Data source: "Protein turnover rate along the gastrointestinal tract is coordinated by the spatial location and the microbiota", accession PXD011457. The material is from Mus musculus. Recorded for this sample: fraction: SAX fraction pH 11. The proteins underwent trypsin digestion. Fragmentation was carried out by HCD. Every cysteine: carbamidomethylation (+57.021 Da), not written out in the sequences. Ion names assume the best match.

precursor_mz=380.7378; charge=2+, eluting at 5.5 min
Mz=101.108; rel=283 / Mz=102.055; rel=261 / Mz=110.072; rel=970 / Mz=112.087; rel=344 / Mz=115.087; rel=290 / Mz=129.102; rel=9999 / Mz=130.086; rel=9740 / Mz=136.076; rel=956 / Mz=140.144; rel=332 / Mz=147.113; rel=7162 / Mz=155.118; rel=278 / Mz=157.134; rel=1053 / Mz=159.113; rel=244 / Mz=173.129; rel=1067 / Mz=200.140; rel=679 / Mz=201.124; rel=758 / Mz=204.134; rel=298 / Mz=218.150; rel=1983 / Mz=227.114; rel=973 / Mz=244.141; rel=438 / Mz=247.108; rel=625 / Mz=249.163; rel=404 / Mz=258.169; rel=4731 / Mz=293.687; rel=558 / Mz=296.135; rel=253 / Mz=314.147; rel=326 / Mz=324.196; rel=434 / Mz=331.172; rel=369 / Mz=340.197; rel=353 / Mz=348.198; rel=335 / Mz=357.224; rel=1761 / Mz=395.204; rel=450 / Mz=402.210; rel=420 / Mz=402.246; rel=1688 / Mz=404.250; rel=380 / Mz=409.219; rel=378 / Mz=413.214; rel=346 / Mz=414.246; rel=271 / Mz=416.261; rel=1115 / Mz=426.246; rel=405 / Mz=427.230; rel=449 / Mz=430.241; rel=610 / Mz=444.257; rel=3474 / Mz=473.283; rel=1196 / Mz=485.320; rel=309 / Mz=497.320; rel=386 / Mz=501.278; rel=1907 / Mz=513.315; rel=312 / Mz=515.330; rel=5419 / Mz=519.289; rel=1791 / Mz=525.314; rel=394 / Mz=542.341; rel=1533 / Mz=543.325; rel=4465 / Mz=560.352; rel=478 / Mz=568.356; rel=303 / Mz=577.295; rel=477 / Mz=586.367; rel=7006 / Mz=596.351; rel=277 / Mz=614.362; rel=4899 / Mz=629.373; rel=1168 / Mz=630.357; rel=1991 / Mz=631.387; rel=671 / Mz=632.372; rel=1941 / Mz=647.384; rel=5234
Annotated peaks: {"147.113": "y1", "218.150": "y2", "404.250": "y4", "560.352": "y5", "647.384": "y6", "324.196": "y6++", "201.124": "b2", "357.224": "b3", "444.257": "b4", "543.325": "b5", "614.362": "b6", "129.102": "y1-H2O", "130.086": "y1-NH3", "200.140": "y2-H2O", "542.341": "y5-H2O", "629.373": "y6-H2O", "630.357": "y6-NH3", "340.197": "b3-NH3", "426.246": "b4-H2O", "427.230": "b4-NH3", "525.314": "b5-H2O", "596.351": "b6-H2O", "173.129": "a2", "416.261": "a4", "515.330": "a5", "586.367": "a6", "244.141": "int. SR", "331.172": "int. SRS", "414.246": "int. RSVA", "430.241": "int. SRSV", "101.108": "imm(K)", "112.087": "imm(R-NH3)"}
Proposed peptide: ISRSVAK 99%
PTMs: none
Matched intensity: 75%
Bonds covered: 6 of 6
Protein: GDP-mannose 4,6 dehydratase (Gmds, Q8K0C9)
Position in protein: 223-229
Neutral mass: 759.461 Da
Stretches of unproven order: none